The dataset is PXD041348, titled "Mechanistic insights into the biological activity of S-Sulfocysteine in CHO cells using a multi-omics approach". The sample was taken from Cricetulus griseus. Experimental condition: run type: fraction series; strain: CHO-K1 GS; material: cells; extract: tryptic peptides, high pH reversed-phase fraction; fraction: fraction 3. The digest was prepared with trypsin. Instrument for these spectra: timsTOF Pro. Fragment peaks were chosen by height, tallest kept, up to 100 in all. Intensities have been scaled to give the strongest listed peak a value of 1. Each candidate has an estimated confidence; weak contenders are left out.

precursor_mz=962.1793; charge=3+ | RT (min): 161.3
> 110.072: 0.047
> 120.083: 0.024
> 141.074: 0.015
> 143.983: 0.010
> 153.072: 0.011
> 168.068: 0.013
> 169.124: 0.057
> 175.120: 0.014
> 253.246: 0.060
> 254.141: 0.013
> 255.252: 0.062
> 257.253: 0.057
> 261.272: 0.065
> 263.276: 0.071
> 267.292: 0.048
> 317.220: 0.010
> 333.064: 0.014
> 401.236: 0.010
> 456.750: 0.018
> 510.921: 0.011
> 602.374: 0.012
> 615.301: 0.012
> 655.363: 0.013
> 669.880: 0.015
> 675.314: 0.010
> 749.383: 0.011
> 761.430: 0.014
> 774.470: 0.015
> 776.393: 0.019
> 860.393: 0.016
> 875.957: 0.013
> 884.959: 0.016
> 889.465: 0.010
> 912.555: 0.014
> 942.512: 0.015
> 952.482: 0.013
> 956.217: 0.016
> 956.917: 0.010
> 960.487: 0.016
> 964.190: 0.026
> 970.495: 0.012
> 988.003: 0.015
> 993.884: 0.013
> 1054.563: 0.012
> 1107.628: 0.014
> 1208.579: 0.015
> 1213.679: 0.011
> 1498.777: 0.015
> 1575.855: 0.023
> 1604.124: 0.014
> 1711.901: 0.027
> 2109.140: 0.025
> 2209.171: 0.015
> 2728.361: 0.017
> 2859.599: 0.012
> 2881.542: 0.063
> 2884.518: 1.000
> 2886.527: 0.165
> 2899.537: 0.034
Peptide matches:
1. [TMTpro]-LQVEHPVTEC[Carbamidomethyl]ITGLDLVQEMIR - probable, 90%
Modifications: a TMTpro tag on the N-terminus and carbamidomethylation on C10
Elemental formula: C119[13C]7H211N31[15N]2O39S2
Monoisotopic mass: 2883.5159 Da
Intensity explained: 48%
Bond coverage: 7 of 21
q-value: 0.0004
Precursor neutral mass: 2883.516 Da
Residues the ladder does not order: L1-E4, H5-V7, T8-C10, I11-T12, L14-V17, Q18-I21
Assigned peaks: 175.120 [y1 +R]; 774.470 [b4]; 1107.628 [b7 +HPV]; 749.383 [b10^2+ +TEC[Carbamidomethyl]]; 1711.901 [b12 +IT]; 884.959 [b13^2+ +G]; 2209.171 [b17]; 875.957 [b13-18^2+]; 2884.518 [precursor]; 110.072 [H immonium]